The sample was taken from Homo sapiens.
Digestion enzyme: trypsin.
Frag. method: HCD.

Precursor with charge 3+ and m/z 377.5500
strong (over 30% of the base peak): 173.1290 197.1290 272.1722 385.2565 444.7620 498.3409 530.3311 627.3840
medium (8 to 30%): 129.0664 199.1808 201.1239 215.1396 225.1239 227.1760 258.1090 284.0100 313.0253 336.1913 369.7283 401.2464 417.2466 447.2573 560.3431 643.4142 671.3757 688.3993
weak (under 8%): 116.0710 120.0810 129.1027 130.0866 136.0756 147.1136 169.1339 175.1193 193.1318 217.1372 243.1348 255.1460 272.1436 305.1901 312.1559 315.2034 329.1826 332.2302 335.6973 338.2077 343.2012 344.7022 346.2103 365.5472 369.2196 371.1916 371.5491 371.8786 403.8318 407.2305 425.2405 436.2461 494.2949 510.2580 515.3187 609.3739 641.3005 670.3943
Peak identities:
ion	m/z
y8 2+	444.7620
y6	688.3993
y5	560.3431
b2-H2O	225.1239
y4	447.2573
y7 2+	401.2464
y6-NH3 2+	336.1913
y6-NH3	671.3757
a2	215.1396
y3	332.2302
y1-H2O	129.1027
y8-NH3 2+	436.2461
y6-H2O 2+	335.6973
y6 2+	344.7022
y9 2+	494.2949
y1	147.1136
int(SLQ)	329.1826
prec-H2O 3+	371.5491
b3-H2O	312.1559
y6-H2O	670.3943
prec-NH3 3+	371.8786
y3-NH3	315.2034
b2	243.1348
y1-NH3	130.0866
b4-H2O	425.2405
a1	116.0710
Best candidate: (+42.01)-TVSLQIDGKK - 90%
Theoretical neutral mass: 1129.6343 Da | Precursor error: -5.4 ppm | Intensity explained: 36% | Protein: GTP-binding protein Di-Ras2 (DIRAS2, Q96HU8) | Protein positions: 173-182 | Observed mass: 1129.628 Da